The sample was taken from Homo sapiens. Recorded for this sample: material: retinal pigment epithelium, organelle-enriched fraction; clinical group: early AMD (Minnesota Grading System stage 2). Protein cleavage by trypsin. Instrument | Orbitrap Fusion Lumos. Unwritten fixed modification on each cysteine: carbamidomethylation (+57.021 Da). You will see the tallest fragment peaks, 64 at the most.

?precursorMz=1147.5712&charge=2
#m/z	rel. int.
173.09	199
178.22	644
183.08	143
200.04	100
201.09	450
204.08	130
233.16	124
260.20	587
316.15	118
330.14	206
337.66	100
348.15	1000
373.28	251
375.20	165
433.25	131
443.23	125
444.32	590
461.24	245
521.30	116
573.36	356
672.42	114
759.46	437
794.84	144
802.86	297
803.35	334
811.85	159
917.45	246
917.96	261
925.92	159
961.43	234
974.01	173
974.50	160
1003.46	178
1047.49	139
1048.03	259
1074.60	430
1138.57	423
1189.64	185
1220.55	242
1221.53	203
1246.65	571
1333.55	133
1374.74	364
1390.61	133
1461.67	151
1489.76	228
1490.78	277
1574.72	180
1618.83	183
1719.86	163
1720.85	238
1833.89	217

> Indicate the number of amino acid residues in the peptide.
It contains 21 residues.

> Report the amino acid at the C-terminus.
Lysine [K].

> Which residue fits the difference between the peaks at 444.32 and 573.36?
The spacing of 129.04 matches glutamate (E), whose residue mass is 129.04.

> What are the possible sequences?
EAFLNTEDKGDSLDSVEALIK (0.99)

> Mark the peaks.
b3 = 348.15, y4 = 444.32, y2 = 260.20, y12 = 1246.65, b2 = 201.09, y7 = 759.46, y10 = 1074.60, parent-H2O^2 = 1138.57, y13 = 1374.74, y5 = 573.36, b15-NH3^2 = 803.35, b15-H2O^2 = 802.86, y3 = 373.28, y17^2 = 917.45, b4 = 461.24, b11 = 1220.55, y16 isotope = 1720.85, b18^2 = 961.43, y14 = 1489.76, y17 = 1833.89, b3-H2O = 330.14, a2 = 173.09, y11 = 1189.64, y15 = 1618.83, y18^2 = 974.01, internal FLN = 375.20, y16 = 1719.86, b15^2 = 811.85, b17^2 = 925.92, b2-H2O = 183.08, a4 = 433.25, b4-H2O = 443.23, internal DSL = 316.15, y6 = 672.42